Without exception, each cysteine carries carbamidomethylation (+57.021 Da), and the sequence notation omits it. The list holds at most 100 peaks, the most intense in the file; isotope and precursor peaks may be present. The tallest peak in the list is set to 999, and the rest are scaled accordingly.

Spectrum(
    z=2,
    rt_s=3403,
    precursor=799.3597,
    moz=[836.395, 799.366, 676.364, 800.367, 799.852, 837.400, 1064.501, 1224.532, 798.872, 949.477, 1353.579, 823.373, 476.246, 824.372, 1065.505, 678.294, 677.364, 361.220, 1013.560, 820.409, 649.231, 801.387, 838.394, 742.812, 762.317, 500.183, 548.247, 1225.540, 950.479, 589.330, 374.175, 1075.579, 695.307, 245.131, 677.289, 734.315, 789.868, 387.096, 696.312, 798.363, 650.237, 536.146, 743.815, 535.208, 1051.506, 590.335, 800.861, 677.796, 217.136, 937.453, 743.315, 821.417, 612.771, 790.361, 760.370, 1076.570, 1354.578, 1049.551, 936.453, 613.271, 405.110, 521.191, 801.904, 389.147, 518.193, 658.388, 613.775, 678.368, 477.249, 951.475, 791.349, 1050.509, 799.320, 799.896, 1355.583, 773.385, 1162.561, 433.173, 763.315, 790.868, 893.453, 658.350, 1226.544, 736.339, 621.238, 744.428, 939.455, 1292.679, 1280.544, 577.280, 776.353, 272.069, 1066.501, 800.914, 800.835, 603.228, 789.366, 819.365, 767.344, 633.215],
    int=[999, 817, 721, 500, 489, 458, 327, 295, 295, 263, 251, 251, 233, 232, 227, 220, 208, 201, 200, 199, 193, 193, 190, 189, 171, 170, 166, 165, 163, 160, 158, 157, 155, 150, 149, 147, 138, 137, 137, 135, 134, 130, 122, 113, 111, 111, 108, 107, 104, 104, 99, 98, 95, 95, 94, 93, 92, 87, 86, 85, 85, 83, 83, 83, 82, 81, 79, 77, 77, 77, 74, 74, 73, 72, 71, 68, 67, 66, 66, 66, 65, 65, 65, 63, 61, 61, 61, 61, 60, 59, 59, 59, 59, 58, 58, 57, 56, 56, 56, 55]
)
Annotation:
- y3 +SVR, 361.220
- y4 +D, 476.246
- y5 +L, 589.330
- y6 +S, 676.364
- y7 +C, 836.395
- y8 +L, 949.477
- y9 +D, 1064.501
- y10 +C, 1224.532
- y10^2, 612.771
- y11 +E, 1353.579
- y11^2, 677.289
- y12^2 +M, 742.812
- b2 +LM, 245.131
- b3 +E, 374.175
- b5 +CD, 649.231
- b6 +L, 762.317
- y6-H2O, 658.350
- y7-NH3, 819.365
- a2, 217.136
- a5, 621.238
- a6, 734.315
- internal ECD-H2O, 387.096
- internal CDL, 389.147
- internal ECD, 405.110
- internal ECDL, 518.193
- internal MECD, 536.146
- y4 isotope, 477.249
- y5 isotope, 590.335
- y10^2 isotope, 613.271
- y10^2 2nd isotope, 613.775
- b5 isotope, 650.237
- y6 isotope, 677.364
- y11^2 isotope, 677.796
- y6 2nd isotope, 678.368
- y12^2 isotope, 743.315
- y12^2 2nd isotope, 743.815
- b6 isotope, 763.315
- y7 isotope, 837.400
- y8 isotope, 950.479
- y8 2nd isotope, 951.475
- y9 isotope, 1065.505
- y9 2nd isotope, 1066.501
- y10 isotope, 1225.540
- y10 2nd isotope, 1226.544
- y11 isotope, 1354.578
- y11 2nd isotope, 1355.583
Top candidate: LMECDLCSLDSVR
ID confidence: secure, 99%
Modifications: only the fixed ones
Theoretical neutral mass: 1596.6946 Da
Error: +6.4 ppm
Share of listed intensity explained: 52%
Measured neutral mass: 1596.705 Da
Likely also present: AMETLNIQFGSNDR/2 at m/z 798.38, with b4 433.173, y6 695.307, b7 773.385, y7 823.373, y8 936.453

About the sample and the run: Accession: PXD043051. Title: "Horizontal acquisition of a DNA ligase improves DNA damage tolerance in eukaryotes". The sample was prepared from Adineta vaga. The sample: material: whole animal soluble protein extract. Protease: trypsin. The spectra were recorded on timsTOF Pro.